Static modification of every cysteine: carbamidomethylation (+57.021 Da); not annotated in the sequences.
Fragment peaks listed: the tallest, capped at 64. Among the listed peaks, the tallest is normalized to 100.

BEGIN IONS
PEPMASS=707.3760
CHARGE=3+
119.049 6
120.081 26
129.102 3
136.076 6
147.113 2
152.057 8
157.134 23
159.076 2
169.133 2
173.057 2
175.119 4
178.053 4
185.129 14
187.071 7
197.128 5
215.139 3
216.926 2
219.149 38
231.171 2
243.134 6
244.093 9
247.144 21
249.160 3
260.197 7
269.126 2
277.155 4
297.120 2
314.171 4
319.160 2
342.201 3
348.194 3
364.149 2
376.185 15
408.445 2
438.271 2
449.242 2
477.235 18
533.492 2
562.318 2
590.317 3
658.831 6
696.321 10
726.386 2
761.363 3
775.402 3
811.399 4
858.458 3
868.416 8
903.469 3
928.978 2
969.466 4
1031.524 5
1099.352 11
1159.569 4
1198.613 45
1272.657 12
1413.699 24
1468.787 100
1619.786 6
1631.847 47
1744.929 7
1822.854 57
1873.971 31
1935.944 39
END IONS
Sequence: FVELYPVLQQQAQTDGKR (prob. 0.99)
Molecular formula: C95H150N26O29; Precursor error: -0.0 ppm; Share of listed intensity explained: 50%; Bond coverage: 10 of 17; Protein: Cell division protein FtsQ (ftsQ, P06136); Protein positions: 223-240; Organism: Escherichia coli; Precursor neutral mass: 2119.106 Da; Order not fixed by the main ion series: F1-V2, P6-V7, A12-K17
Identified fragments: 175.119 (y(1) +R) | 775.402 (y(7)) | 903.469 (y(8) +Q) | 1031.524 (y(9) +Q) | 1159.569 (y(10) +Q) | 1272.657 (y(11) +L) | 1468.787 (y(13) +PV) | 1631.847 (y(14) +Y) | 1744.929 (y(15) +L) | 1873.971 (y(16) +E) | 247.144 (b(2) +FV) | 376.185 (b(3) +E) | 726.386 (y(13)-NH3++) | 928.978 (y(16)-NH3++) | 219.149 (a(2)) | 348.194 (a(3)) | 169.133 (internal PV-CO) | 173.057 (internal DG) | 197.128 (internal PV) | 215.139 (internal EL-CO) | 243.134 (internal EL) | 249.160 (internal LY-CO) | 277.155 (internal LY) | 342.201 (internal VEL) | 438.271 (internal PVLQ) | 120.081 (immonium F) | 136.076 (immonium Y)

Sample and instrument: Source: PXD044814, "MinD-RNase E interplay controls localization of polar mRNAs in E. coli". Origin (species): Escherichia coli. The digesting enzyme was trypsin. The instrument was Q Exactive Plus. Peaks come from MaxQuant's processed lists, in which most multiply charged fragments are given as 1+.